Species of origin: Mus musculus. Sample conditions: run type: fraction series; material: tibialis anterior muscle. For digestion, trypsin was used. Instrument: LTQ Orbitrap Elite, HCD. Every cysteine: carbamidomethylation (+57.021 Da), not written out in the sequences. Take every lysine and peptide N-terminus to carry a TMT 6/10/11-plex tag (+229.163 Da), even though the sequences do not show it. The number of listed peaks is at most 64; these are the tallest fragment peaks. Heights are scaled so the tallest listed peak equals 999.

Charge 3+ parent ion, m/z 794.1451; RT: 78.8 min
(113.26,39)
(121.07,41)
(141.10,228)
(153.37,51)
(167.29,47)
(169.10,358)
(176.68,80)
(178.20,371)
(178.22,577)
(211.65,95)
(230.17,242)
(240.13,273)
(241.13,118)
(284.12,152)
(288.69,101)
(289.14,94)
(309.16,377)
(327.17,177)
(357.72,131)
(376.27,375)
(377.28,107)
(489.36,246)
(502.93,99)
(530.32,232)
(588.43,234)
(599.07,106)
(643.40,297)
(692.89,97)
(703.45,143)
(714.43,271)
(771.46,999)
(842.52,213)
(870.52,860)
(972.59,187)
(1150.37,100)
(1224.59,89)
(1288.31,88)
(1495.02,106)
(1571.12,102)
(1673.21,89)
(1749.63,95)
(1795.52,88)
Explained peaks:
int PA-CO	141.10
int PA	169.10
cleaved tag	230.17
int PAA	240.13
int PAD	284.12
int PAAS	327.17
y1	376.27
y2	489.36
b4	530.32
y3	588.43
b5	643.40
y4	703.45
b6	714.43
b7	771.46
b8	870.52
y7	972.59
Best candidate: TAGALAGVPAASLVTPADVIK
Conf.: 0.99
Chemical formula: C102[13C]8H188N24[15N]2O31
Calculated mass: 2379.4143 Da
Share of listed intensity explained: 60%
Bond coverage: 10 of 20
Protein: Electrogenic aspartate/glutamate antiporter SLC25A12, mitochondrial (Slc25a12, Q8BH59)
Residues: 523-543
Protein's organism: Mus musculus